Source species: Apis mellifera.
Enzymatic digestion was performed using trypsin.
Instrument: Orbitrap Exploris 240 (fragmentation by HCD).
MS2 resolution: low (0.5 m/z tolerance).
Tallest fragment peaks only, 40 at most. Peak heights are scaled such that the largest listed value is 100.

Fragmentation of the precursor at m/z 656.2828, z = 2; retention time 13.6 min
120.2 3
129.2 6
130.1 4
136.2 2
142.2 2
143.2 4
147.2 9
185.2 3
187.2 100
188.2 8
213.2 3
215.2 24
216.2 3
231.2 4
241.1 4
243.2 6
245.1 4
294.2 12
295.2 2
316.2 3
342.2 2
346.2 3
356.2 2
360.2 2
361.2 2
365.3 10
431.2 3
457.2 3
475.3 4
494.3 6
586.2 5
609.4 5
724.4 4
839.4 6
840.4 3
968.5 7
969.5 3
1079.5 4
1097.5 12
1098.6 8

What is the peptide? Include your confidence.
1. TLEEDDDEAFK	0.99

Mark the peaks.
F immonium (120.2), y1-18 (129.2), y1 (147.2), a2 (187.2), b2 (215.2), y2 (294.2), a3 (316.2), y3 (365.3), y4 (494.3), y5 (609.4), y6 (724.4), y7 (839.4), y7+i (840.4), y8 (968.5), y8+i (969.5), y9-18 (1079.5), y9 (1097.5), y9+i (1098.6)